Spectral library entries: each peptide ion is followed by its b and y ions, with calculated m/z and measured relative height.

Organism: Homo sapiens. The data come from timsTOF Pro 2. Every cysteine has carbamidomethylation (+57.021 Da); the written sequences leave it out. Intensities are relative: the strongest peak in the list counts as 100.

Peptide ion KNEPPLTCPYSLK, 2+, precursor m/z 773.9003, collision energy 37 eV
243.145 | 11 (b2)
260.197 | 29 (y2)
347.229 | 53 (y3)
372.188 | 100 (b3)
607.345 | 26 (y5)
679.377 | 70 (b6)
767.376 | 27 (y6)
780.425 | 11 (b7)
868.423 | 26 (y7)
940.456 | 47 (b8)
981.507 | 13 (y8)
1078.560 | 13 (y9)
1175.613 | 66 (y10)
1200.572 | 52 (b10)
1287.604 | 26 (b11)
1304.656 | 22 (y11)
1418.698 | 10 (y12)

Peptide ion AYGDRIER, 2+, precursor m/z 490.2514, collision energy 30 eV
292.129 | 15 (b3)
304.162 | 22 (y2)
563.257 | 100 (b5)
688.374 | 41 (y5)
745.395 | 28 (y6)
805.384 | 27 (b7)

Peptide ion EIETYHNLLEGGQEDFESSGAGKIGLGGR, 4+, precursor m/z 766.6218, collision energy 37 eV
243.134 | 46 (b2)
289.162 | 34 (y3)
372.177 | 20 (b3)
379.238 | 36 (y8++)
387.177 | 20 (b6++)
402.246 | 39 (y4)
414.756 | 50 (y9++)
443.267 | 58 (y10++)
444.198 | 47 (b7++)
459.267 | 100 (y5)
473.224 | 35 (b4)
486.783 | 39 (y11++)
500.740 | 62 (b8++)
530.299 | 50 (y12++)
557.282 | 22 (b9++)
572.352 | 71 (y6)
594.820 | 66 (y13++)
636.288 | 26 (b5)
668.354 | 68 (y14++)
700.446 | 12 (y7)
725.868 | 78 (y15++)
757.468 | 39 (y8)
790.389 | 22 (y16++)
807.376 | 10 (b14++)
828.505 | 55 (y9)
854.418 | 47 (y17++)
882.929 | 40 (y18++)
885.526 | 43 (y10)
887.389 | 10 (b7)
911.440 | 62 (y19++)
972.559 | 40 (y11)
975.961 | 23 (y20++)
1000.473 | 57 (b8)
1032.503 | 23 (y21++)
1059.591 | 19 (y12)
1089.045 | 19 (y22++)
1113.557 | 22 (b9)
1146.067 | 13 (y23++)
1188.633 | 12 (y13)
1214.596 | 25 (y24++)
1242.600 | 26 (b10)
1246.564 | 46 (b23++)
1299.622 | 25 (b11)
1335.702 | 37 (y14)

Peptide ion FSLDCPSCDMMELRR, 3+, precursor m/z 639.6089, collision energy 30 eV
418.217 | 33 (y6++)
444.304 | 14 (y3)
463.219 | 26 (b4)
475.731 | 32 (y7++)
599.262 | 80 (y9++)
623.249 | 22 (b5)
647.789 | 61 (y10++)
727.804 | 100 (y11++)
785.317 | 69 (y12++)
835.428 | 48 (y6)
841.859 | 80 (y13++)
885.375 | 61 (y14++)
950.455 | 11 (y7)
1197.517 | 33 (y9)
1294.570 | 12 (y10)